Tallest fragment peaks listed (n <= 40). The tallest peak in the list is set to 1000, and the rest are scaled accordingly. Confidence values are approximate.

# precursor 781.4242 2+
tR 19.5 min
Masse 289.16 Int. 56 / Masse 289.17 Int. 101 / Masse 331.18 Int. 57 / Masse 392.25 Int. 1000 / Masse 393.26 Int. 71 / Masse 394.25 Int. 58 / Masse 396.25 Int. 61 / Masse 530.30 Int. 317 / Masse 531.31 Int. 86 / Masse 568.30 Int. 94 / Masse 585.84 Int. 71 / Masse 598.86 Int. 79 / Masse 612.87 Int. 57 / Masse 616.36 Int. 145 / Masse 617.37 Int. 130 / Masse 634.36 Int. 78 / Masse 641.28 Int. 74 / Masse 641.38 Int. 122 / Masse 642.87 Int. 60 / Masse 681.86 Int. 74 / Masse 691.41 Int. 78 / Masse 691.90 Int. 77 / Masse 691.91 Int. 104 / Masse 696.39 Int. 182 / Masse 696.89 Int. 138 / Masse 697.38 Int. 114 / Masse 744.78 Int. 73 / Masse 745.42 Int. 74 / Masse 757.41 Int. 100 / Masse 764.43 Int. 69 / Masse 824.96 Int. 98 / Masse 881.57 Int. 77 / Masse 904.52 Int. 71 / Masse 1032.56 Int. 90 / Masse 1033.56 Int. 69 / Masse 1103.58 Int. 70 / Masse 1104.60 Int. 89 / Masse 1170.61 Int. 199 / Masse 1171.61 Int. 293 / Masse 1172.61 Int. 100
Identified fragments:
392.25 y3 +PLY
904.52 y8
1032.56 y10 +GA
1103.58 y11 +A
616.36 y12^2 +K
696.39 y13^2 +C[+57.0215]
331.18 b3 +AVC[+57.0215]
530.30 b5 +KA
757.41 b8 +GAV
1170.61 b12
585.84 b12^2
634.36 b13^2 +P
641.38 b7-17
393.26 y3+i
531.31 b5+i
1033.56 y10+i
Ranking:
* AVC[+57.0215]KAGAVEKGVPLY, firm, 99%
Modified residues: carbamidomethylation on C3
Formula: C70H116N18O20S
Protein: Alpha-enolase (ENO1, P06733)
Protein positions: 117-131
Species: Homo sapiens
Measured neutral mass: 1560.834 Da

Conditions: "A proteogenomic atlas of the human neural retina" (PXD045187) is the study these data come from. Taxonomy: Homo sapiens. Digest: chymotrypsin. Run on timsTOF Pro 2. Expect fragment mass errors of up to 0.5 m/z.